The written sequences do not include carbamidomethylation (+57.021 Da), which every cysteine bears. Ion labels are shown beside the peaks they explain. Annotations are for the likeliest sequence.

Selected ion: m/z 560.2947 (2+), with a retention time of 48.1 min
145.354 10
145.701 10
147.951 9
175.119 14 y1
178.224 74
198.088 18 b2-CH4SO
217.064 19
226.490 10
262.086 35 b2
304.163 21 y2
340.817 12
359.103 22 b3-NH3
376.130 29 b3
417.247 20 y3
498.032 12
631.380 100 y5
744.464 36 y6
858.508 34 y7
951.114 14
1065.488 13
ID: M(+15.99)NNITILER
Est. probability: 99%
Monoisotopic mass: 1118.5754 Da | Error: -0.5 ppm | Intensity explained: 64% | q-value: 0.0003 | Protein: FACT complex subunit (PBANKA_1232200, A0A509ANT9) | Protein positions: 96-104 | Taxon: Plasmodium berghei | Precursor neutral mass: 1118.575 Da | Residues the ladder does not order: M1-N2, T5-I6

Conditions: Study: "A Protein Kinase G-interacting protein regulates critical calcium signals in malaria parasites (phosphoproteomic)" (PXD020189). The biological material was derived from Plasmodium berghei ANKA. The study examines how the cGMP-dependent protein kinase PKG controls calcium signals in malaria parasites through its partner protein ICM1. Phosphoproteomic analysis in Plasmodium berghei gametocytes maps a densely phosphorylated ICM1 region whose phosphorylation depends on PKG activity. Sample details: strain: ANKA. Proteins were proteolysed with trypsin. Instrument used: Orbitrap Fusion Lumos.